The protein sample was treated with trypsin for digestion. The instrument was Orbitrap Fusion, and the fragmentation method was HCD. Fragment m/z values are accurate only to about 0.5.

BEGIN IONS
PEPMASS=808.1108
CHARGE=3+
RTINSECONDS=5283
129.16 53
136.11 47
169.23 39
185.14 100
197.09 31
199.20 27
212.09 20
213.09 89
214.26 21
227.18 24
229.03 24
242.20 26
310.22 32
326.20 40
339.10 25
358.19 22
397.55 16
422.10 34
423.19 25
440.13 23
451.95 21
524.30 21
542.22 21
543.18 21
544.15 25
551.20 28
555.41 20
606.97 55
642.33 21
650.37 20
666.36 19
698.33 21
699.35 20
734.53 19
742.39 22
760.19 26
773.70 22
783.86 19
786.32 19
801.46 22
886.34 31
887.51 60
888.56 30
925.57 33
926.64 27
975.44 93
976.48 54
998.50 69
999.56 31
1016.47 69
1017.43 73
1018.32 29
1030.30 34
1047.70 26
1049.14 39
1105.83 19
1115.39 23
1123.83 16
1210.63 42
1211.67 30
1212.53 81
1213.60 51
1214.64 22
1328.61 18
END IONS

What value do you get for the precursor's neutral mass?
2421.311 Da [(m/z − 1.00728) × 3].

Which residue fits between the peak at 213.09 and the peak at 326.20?
The two peaks differ by 113.11; this matches leucine or isoleucine (L/I), residue mass 113.08.

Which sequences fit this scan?
VILQTLKEVADPVETDFTLYK (prob. 99%)

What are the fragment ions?
185.14: a2
213.09: b2
1212.53: y10
1016.47: y8
998.50: y8-H2O
887.51: y7
606.97: y10^2
129.16: y1-H2O
1213.60: y10+i
136.11: imm(Y)
1210.63: b11
326.20: b3
1049.14: y18^2
925.57: b8
310.22: y2
999.56: y8-H2O+i
1211.67: b11+i
888.56: y7+i
423.19: y3
1115.39: y9
524.30: y4
650.37: b6-H2O
212.09: y3^2
555.41: b5
786.32: y6
1105.83: y19^2